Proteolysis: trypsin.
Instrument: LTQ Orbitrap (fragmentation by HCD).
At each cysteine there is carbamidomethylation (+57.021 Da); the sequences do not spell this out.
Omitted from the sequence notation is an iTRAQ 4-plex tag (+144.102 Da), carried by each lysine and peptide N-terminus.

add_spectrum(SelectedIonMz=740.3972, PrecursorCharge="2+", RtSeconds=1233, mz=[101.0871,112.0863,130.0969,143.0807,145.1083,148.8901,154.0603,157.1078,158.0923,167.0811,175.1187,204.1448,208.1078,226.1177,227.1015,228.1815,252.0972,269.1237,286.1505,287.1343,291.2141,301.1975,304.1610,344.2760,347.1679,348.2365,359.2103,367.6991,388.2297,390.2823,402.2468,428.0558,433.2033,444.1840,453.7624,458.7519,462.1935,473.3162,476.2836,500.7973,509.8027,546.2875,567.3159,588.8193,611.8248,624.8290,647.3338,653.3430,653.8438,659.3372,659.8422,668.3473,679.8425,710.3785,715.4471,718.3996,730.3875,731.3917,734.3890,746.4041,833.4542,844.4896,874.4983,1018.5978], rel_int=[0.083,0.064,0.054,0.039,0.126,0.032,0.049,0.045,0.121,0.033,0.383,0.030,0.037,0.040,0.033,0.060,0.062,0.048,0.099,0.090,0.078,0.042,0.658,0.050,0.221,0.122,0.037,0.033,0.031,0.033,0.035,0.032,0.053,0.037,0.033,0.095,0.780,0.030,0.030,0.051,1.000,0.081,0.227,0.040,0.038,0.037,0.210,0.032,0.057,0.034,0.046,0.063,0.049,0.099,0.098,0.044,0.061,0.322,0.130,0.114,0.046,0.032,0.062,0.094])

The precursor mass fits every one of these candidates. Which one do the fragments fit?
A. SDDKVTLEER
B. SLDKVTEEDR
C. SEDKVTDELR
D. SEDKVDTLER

Answer: A

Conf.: very strong
Identified fragments: 112.0863 is imm(R-NH3) | 145.1083 is tag ion | 157.1078 is y1-H2O | 158.0923 is y1-NH3 | 175.1187 is y1 | 204.1448 is a1 | 286.1505 is y2-H2O | 287.1343 is y2-NH3 | 304.1610 is y2 | 347.1679 is b2 | 388.2297 is internal-DK | 433.2033 is y3 | 444.1840 is b3-H2O | 458.7519 is b6-H2O++ | 462.1935 is b3 | 473.3162 is internal-KVT | 500.7973 is y7-H2O++ | 509.8027 is y7++ | 546.2875 is y4 | 567.3159 is y8++ | 588.8193 is b8++ | 624.8290 is y9++ | 647.3338 is y5 | 653.3430 is b9++ | 731.3917 is p-H2O++ | 734.3890 is b4 | 746.4041 is y6 | 833.4542 is b5 | 1018.5978 is y7